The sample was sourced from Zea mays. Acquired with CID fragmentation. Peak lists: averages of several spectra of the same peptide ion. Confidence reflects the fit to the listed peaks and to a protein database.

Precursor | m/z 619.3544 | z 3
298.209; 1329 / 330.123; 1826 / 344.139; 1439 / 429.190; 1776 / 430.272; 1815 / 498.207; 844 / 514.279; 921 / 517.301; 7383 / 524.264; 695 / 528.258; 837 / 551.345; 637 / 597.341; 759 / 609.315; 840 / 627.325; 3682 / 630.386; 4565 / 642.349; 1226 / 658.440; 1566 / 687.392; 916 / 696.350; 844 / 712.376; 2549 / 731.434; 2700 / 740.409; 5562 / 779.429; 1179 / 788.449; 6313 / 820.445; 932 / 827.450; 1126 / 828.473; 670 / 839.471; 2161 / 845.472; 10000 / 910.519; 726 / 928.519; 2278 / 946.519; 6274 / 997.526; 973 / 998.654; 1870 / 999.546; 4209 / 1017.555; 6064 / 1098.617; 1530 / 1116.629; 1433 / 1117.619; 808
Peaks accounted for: b3+ (298.209), int VDD (330.123), int DDL (344.139), int VVDD (429.190), y4+ (430.272), y5+ (517.301), b6-H2O+ (609.315), b6+ (627.325), y6+ (630.386), y7+ (731.434), b7+ (740.409), y8+ (788.449), y17-H2O++ (820.445), b8+ (839.471), y9+ (845.472), b9+ (910.519), y10-H2O+ (928.519), y10+ (946.519), y11-H2O+ (999.546), y11+ (1017.555), y12-H2O+ (1098.617), y12+ (1116.629), y12+ 13C (1117.619)
Hits: {"VVVVDDLVATGGTLSAAIR": "99%"}
Molecular formula: C81H142N22O27